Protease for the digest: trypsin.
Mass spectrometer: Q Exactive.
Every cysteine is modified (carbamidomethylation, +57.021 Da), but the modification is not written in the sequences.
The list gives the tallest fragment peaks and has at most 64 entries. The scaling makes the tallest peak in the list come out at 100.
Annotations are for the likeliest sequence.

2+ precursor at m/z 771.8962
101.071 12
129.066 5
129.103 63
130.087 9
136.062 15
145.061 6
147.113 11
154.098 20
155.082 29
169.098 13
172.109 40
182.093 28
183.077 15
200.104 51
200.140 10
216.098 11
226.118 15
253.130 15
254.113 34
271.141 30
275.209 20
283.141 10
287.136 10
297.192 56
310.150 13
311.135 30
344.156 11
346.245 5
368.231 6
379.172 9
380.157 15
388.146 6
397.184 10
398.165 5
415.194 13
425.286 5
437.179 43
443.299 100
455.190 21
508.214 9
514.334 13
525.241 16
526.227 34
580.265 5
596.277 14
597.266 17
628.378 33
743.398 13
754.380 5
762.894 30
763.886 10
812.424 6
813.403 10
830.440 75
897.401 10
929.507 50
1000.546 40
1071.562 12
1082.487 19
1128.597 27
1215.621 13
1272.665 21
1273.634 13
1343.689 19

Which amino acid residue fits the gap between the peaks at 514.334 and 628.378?
Taking the difference yields 114.044, in agreement with asparagine (N), residue mass 114.043.

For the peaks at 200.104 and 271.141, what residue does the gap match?
The step is 71.037; alanine (A) has residue mass 71.037 and matches it.

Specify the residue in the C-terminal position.
Lysine, written K.

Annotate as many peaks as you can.
147.113  y1 +K
275.209  y2 +K
346.245  y3 +A
443.299  y4 +P
514.334  y5 +A
628.378  y6 +N
743.398  y7 +D
830.440  y8 +S
929.507  y9 +V
1000.546  y10 +A
1071.562  y11 +A
1128.597  y12 +G
1215.621  y13 +S
1272.665  y14 +G
1343.689  y15 +A
200.104  b2 +QA
271.141  b3 +A
415.194  b5 +GS
129.103  y1-18
130.087  y1-17
425.286  y4-18
812.424  y8-18
813.403  y8-17
182.093  b2-18
183.077  b2-17
253.130  b3-18
254.113  b3-17
310.150  b4-18
311.135  b4-17
397.184  b5-18
398.165  b5-17
455.190  b6-17
525.241  b7-18
526.227  b7-17
596.277  b8-18
597.266  b8-17
897.401  b11-18
1082.487  b13-18
101.071  a1
172.109  a2
762.894  prec-18^2
129.066  internal AG
145.061  internal GS
169.098  internal AP
200.140  internal AK
216.098  internal AGS
283.141  internal NAP
287.136  internal AAGS
297.192  internal PAK
368.231  internal APAK
388.146  internal SDNA

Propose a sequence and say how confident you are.
QAAGSGAAVSDNAPAKK (confidence 99%)